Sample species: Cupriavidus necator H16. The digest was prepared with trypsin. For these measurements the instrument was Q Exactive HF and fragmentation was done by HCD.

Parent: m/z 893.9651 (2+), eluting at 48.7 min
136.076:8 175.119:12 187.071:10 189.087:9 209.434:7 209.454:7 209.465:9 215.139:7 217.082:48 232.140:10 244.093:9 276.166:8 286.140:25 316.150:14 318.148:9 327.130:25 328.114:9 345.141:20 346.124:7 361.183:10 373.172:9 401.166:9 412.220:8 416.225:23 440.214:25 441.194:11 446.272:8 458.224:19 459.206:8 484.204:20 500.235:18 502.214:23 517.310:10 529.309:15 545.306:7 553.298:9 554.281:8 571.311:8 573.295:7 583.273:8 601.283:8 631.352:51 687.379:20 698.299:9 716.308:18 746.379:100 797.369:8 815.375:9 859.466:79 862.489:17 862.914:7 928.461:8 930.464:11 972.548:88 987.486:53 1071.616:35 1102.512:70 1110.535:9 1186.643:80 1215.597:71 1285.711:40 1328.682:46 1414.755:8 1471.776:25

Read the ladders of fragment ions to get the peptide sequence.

Precursor m/z 893.9651, charge 2+, neutral mass 1785.916 Da.

Start at 19.018 (water plus a proton) and follow the y series from the C-terminus:
y1 175.119: +156.101 = R
y2 276.166: +101.047 = T
y4 446.272: +170.106 = a gap that fits A + V, or G + L/I (order open)
y5 517.310: +71.038 = A
y6 631.352: +114.042 = N
y7 746.379: +115.027 = a gap consistent with D
y8 859.466: +113.087 = L/I
y9 972.548: +113.082 = L/I
y10 1071.616: +99.068 = V
y11 1186.643: +115.027 = D
y12 1285.711: +99.068 = V
y13 1414.755: +129.044 = E
y14 1471.776: +57.021 = G
Step from the last y ion to MH+: 315.15 = an unread stretch

Stepping through the b ions from the N-terminus, beginning from a proton (1.007):
b2 217.082: +216.075 = a gap that fits D + T, or E + S (order open)
b3 316.150: +99.068 = V
b4 373.172: +57.022 = G
b5 502.214: +129.042 = E
b6 601.283: +99.069 = V
b7 716.308: +115.025 = D
b8 815.375: +99.067 = V
b9 928.461: +113.086 = L/I

These steps get as far as [216.075]VGEVDVLL[115.027]NA[170.106]TR, leaving the gaps open. L = Leu or Ile.

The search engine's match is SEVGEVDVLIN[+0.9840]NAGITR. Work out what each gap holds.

216.075 = SE (calculated 216.075)
115.027 = N[+0.9840] (calculated 115.027)
170.106 = GI (calculated 170.106)
Total: 1785.911 Da calculated, 1785.916 Da from the precursor.

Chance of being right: 98%
Fragment annotation:
m/z 175.119: y1
m/z 187.071: GE internal
m/z 189.087: a2
m/z 215.139: IT internal
m/z 217.082: b2
m/z 276.166: y2
m/z 286.140: EVG internal
m/z 316.150: b3
m/z 373.172: b4
m/z 401.166: GEVD internal
m/z 446.272: y4
m/z 484.204: b5-H2O
m/z 502.214: b5
m/z 517.310: y5
m/z 583.273: b6-H2O
m/z 601.283: b6
m/z 631.352: y6
m/z 698.299: b7-H2O
m/z 716.308: b7
m/z 746.379: y7
m/z 797.369: b8-H2O
m/z 815.375: b8
m/z 859.466: y8
m/z 928.461: b9
m/z 972.548: y9
m/z 1071.616: y10
m/z 1186.643: y11
m/z 1285.711: y12
m/z 1414.755: y13
m/z 1471.776: y14